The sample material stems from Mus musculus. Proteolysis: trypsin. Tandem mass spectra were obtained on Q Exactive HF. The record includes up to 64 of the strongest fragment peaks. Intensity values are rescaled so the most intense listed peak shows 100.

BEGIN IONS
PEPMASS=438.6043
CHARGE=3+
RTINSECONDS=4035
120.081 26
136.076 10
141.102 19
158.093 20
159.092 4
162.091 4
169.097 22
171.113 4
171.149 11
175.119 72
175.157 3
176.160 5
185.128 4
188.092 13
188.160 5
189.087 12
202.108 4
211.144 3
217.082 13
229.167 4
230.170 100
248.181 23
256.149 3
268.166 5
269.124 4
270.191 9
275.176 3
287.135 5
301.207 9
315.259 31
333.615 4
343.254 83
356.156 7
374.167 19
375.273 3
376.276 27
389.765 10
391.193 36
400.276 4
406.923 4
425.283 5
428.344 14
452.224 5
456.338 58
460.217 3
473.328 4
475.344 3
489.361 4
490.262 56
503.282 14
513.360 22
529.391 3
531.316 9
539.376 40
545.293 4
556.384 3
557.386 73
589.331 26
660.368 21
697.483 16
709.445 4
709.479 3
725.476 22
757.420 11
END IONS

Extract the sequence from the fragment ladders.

The neutral mass is 1312.791 Da for the 3+ precursor at m/z 438.6043.

In the y series, reading runs from the C-terminus and begins at water plus a proton (19.018):
y1 175.119: +156.101 = R
y3 391.193: +216.074 = perhaps D + T, or E + S (order unknown)
y4 490.262: +99.069 = V
y5 589.331: +99.069 = V
y6 660.368: +71.037 = A
y7 757.420: +97.052 = P
Mass difference, last y ion to MH+: 556.38 = a stretch that the mass alone does not identify

Beginning at a proton (1.007), read the b ions from the N-terminus:
b1 343.254: +342.247 = L/I with the terminal +229.16
b2 456.338: +113.084 = L/I
b3 557.386: +101.048 = T
b5 725.476: +168.090 = perhaps A + P (order unknown)

Partial sequence: (+229.16)-LLTPAVV[216.074 Da]R. Leu and Ile weigh the same, so both are written L.

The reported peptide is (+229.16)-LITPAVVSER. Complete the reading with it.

- SE: calculated 216.075, observed 216.074
The whole peptide comes to 1312.792 Da, against 1312.791 measured.

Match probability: 0.99
Peak identities: y(1) 175.119, y(3) 391.193, y(4) 490.262, y(5) 589.331, y(6) 660.368, y(7) 757.420, b(1) 343.254, b(2) 456.338, b(3) 557.386, b(5) 725.476, y(1)-NH3 158.093, y(2)-NH3 287.135, y(3)-NH3 374.167, b(3)-H2O 539.376, a(1) 315.259, a(2) 428.344, a(3) 529.391, a(5) 697.483, internal PA-CO 141.102, internal PA 169.097, internal AV 171.113, internal SE-CO 189.087, internal SE 217.082, internal PAV 268.166, tag ion 230.170